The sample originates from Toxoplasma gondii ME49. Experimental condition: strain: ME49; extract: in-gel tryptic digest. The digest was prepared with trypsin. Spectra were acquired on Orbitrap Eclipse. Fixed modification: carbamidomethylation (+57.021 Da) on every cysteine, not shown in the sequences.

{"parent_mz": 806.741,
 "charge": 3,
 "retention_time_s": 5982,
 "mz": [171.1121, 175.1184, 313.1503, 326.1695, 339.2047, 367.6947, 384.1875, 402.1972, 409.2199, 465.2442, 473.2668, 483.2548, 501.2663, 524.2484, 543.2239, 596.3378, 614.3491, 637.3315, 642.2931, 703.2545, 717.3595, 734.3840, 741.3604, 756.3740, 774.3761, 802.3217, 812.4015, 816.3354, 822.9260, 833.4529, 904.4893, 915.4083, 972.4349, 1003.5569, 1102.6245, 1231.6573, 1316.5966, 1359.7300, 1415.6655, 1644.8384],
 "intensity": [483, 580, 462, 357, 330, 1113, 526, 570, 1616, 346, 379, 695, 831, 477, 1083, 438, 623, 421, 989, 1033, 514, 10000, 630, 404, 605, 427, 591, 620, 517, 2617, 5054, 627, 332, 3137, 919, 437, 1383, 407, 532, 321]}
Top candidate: GSSVAVLCPGMGAEVVAVPLDYAR
Probability correct: 0.99
Close rivals: n/a
PTMs: only the fixed ones; Chemical formula: C105H172N28O33S2; Share of listed intensity explained: 85%; Bonds covered: 15 of 23; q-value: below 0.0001; Protein: Serine/threonine specific protein phosphatase (TGME49_304955, S8G6N7); Protein positions: 2523-2546; Measured neutral mass: 2417.201 Da
Annotation: y_6 = 734.3840 | y_8 = 904.4893 | y_9 = 1003.5569 | y_7 = 833.4529 | y_3 = 409.2199 | b_14 = 1316.5966 | y_6^2+ = 367.6947 | int PGMGAE = 543.2239 | y_10 = 1102.6245 | b_6 = 501.2663 | b_6-H2O = 483.2548 | b_7 = 614.3491 | b_8 = 774.3761 | y_1 = 175.1184 | b_5 = 402.1972 | b_15 = 1415.6655 | b_5-H2O = 384.1875 | y_16^2+ = 822.9260 | y_6-NH3 = 717.3595 | int VA = 171.1121 | y_4 = 524.2484 | b_4-H2O = 313.1503 | b_7-H2O = 596.3378 | y_11 = 1231.6573 | y_5 = 637.3315 | y_13 = 1359.7300 | b_8-H2O = 756.3740 | int PLD = 326.1695 | y_16 = 1644.8384